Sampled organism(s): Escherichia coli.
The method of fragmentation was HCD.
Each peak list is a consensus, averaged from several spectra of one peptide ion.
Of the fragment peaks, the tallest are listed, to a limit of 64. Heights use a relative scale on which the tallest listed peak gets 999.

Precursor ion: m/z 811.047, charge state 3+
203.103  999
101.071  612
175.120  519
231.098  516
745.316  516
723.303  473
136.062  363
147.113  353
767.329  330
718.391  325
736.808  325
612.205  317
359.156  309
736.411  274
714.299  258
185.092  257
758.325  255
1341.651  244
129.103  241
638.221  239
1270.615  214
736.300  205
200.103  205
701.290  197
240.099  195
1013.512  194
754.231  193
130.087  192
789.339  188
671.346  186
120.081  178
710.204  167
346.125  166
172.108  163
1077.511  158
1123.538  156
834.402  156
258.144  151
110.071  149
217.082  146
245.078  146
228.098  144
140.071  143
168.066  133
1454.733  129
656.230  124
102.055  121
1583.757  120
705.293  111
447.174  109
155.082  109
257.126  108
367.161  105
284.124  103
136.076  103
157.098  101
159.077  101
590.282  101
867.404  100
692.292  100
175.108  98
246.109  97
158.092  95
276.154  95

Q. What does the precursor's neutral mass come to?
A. 2430.119 Da, from (m/z − 1.00728) × 3.

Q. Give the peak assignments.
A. 147.113 = y1 +K, 276.154 = y2 +E, 590.282 = y5 +GEQ, 1123.538 = y9, 1270.615 = y10 +F, 1341.651 = y11 +A, 1454.733 = y12 +L, 1583.757 = y13 +E, 231.098 = b2 +TE, 359.156 = b3 +Q, 129.103 = y1-H2O, 130.087 = y1-NH3, 258.144 = y2-H2O, 736.300 = y6-NH3, 203.103 = a2, 346.125 = int(TDE), 447.174 = int(TTDE), 101.071 = Q immonium, 102.055 = E immonium, 120.081 = F immonium, 136.076 = Y immonium

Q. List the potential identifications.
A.
1. TEQATTTDELAFTRP(+15.99)YGEQEK, probability 0.99